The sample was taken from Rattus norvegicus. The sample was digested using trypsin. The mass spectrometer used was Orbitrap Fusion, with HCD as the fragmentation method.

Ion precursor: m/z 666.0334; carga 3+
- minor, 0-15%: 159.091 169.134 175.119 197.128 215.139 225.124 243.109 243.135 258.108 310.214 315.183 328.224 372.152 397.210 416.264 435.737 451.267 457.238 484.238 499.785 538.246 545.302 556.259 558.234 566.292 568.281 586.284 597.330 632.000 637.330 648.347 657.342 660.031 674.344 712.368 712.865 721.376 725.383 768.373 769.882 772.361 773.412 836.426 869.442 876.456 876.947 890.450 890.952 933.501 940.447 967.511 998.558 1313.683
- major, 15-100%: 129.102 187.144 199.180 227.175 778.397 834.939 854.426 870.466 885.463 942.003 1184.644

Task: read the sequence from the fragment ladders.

Precursor m/z 666.0334 at 3+ works out to 1995.078 Da neutral mass.

Starting from water plus a proton (19.018), the y series reads from the C-terminus:
y1 175.119: +156.101 = R
y3 416.264: +241.145 = a gap, perhaps L/I + Q
y4 545.302: +129.038 = E
y5 674.344: +129.042 = E
y6 773.412: +99.068 = V
y7 870.466: +97.054 = P
y8 998.558: +128.092 = K
y9 1184.644: +186.086 = W
y10 1313.683: +129.039 = E
How far from the last y ion to MH+? 682.40 = a gap (residues unknown)

From a start of one proton (1.007), the b ions read from the N-terminal end:
b2 227.175: +226.168 = a gap consistent with L/I + L/I
b3 328.224: +101.049 = T

Between the cleavages of b 328.224 and y 1313.683, by the precursor mass: 355.19 = a gap (residues unknown)

Reading, N- to C-terminus: {226.168}T{355.19}EWKPVEE{241.145}R (unresolved stretches are given as masses).

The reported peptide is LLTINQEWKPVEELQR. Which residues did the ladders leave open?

- LL: calculated 226.168, observed 226.168
- INQ: calculated 355.186, observed 355.19
- LQ: calculated 241.143, observed 241.145
Calculated mass 1995.079 Da; observed 1995.078 Da.

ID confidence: 99%
Peak assignments:
ion	m/z
imm W	159.091
internal PV-CO	169.134
y_1	175.119
internal LT-CO	187.144
internal PV	197.128
a_2	199.180
internal LT	215.139
internal EL-H2O	225.124
b_2	227.175
internal NQ	243.109
internal EL	243.135
internal QE	258.108
b_3-H2O	310.214
internal WK	315.183
b_3	328.224
internal NQE	372.152
y_3	416.264
y_7++	435.737
internal TINQ	457.238
y_8++	499.785
y_4	545.302
internal NQEW	558.234
y_10-H2O++	648.347
y_10++	657.342
parent-H2O+++	660.031
y_5	674.344
y_11-H2O++	712.368
y_11-NH3++	712.865
y_11++	721.376
y_12-NH3++	769.882
y_6	773.412
y_12++	778.397
y_13++	834.939
y_7	870.466
y_14-H2O++	876.456
y_14-NH3++	876.947
y_14++	885.463
y_15-NH3++	933.501
y_15++	942.003
y_8	998.558
y_9	1184.644
y_10	1313.683